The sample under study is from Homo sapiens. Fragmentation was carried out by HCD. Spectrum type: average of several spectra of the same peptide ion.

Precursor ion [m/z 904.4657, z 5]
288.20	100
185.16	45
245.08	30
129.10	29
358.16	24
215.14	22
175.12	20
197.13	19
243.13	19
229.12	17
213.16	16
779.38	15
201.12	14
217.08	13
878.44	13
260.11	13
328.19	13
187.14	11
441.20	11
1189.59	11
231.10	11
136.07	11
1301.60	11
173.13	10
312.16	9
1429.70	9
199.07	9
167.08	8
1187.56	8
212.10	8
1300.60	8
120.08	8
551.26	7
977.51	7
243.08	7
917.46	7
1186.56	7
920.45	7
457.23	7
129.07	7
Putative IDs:
* VLDELTLTKADLEMQIESLTEELAYLKKNHEEEMKDLR	60%
Explained peaks: 288.20 (y2+); 185.16 (a2+); 358.16 (int. LDE); 175.12 (y1+); 213.16 (b2+); 328.19 (b3+); 136.07 (immonium Y); 1301.60 (y10+ isotope); 1187.56 (y9+ isotope); 1300.60 (y10+); 1186.56 (y9+); 920.45 (y7+); 457.23 (b4+)